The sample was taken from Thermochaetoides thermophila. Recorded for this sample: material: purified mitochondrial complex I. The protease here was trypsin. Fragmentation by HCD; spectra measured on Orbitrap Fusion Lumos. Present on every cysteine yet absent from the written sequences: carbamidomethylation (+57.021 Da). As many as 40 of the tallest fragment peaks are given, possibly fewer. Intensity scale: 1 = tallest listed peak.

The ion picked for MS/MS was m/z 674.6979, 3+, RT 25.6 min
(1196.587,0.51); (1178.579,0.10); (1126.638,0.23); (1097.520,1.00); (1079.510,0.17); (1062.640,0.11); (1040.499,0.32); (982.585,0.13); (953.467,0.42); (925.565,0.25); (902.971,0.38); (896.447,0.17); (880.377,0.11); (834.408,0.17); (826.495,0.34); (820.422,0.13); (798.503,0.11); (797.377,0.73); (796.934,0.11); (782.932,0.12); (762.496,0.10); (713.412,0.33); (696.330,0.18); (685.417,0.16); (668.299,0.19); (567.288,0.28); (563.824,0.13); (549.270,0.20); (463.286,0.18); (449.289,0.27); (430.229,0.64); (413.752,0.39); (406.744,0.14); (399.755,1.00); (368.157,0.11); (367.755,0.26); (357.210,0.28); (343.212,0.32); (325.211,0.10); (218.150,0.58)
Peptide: AKRPM[Oxidation]IIVGSGVTEHPDAK (99%)
Modifications: oxidation on M5 | Monoisotopic mass: 2021.0728 Da | Precursor mass error: -0.5 ppm | Backbone bonds with an ion: 11 of 18 | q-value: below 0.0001 | Protein match: NADH-ubiquinone oxidoreductase 78 kDa subunit, mitochondrial (CTHT_0005960, G0RYA1) | Position in protein: 482-500 | Protein's organism: Chaetomium thermophilum
Peak assignments: 218.150 -> y2+ | 357.210 -> b6++ | 368.157 -> int(TEH) | 413.752 -> b7++ | 430.229 -> y4+ | 463.286 -> b8++ | 563.824 -> b11++ | 567.288 -> y5+ | 685.417 -> a6+ | 696.330 -> y6+ | 713.412 -> b6+ | 762.496 -> b7-CH4SO+ | 796.934 -> b15++ | 797.377 -> y7+ | 798.503 -> a7+ | 826.495 -> b7+ | 896.447 -> y8+ | 902.971 -> b17++ | 925.565 -> b8+ | 953.467 -> y9+ | 982.585 -> b9+ | 1040.499 -> y10+ | 1062.640 -> b11-CH4SO+ | 1079.510 -> y11-H2O+ | 1097.520 -> y11+ | 1126.638 -> b11+ | 1178.579 -> y12-H2O+ | 1196.587 -> y12+